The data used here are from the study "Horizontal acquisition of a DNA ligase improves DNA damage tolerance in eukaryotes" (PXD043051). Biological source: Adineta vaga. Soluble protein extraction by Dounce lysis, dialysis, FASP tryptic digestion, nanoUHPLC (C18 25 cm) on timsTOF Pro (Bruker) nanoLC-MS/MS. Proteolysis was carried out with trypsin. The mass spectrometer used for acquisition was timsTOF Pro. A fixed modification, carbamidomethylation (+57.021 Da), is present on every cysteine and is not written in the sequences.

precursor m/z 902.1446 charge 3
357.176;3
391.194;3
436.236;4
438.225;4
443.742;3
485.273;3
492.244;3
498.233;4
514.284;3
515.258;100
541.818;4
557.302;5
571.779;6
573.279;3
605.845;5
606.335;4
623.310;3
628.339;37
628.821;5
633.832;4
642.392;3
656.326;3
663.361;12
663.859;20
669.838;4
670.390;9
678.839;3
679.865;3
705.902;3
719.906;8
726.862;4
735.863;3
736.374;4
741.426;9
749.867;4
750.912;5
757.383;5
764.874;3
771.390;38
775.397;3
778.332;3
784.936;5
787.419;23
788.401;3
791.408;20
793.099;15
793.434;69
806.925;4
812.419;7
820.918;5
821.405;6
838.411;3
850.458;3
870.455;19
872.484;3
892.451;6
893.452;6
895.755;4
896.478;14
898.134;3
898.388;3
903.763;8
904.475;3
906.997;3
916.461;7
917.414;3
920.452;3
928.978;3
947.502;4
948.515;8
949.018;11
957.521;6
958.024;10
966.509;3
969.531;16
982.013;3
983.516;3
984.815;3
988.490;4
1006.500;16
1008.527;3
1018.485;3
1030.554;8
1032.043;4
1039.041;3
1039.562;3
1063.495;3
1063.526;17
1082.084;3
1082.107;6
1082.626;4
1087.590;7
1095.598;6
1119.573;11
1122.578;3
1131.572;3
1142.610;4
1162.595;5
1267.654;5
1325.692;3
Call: RDALTIAEVLEDVFLN(deam)IYLPENR [0.80] / none of these [0.20]
Neutral mass: 2703.412 Da
Interpreted peaks: 443.742 is y7-H2O++ | 485.273 is b9++ | 498.233 is y4-NH3 | 515.258 is y4 | 541.818 is b10++ | 557.302 is b5 | 606.335 is b11++ | 628.339 is y5 | 642.392 is a6 | 663.859 is b12++ | 670.390 is b6 | 741.426 is b7 | 791.408 is y6 | 870.455 is b8 | 892.451 is b16-NH3++ | 896.478 is p-NH3+++ | 904.475 is y7 | 948.515 is b17-H2O++ | 949.018 is b17-NH3++ | 957.521 is b17++ | 958.024 is b17++ 13C | 969.531 is b9 | 1039.041 is b18++ | 1082.626 is b10 | 1095.598 is b19++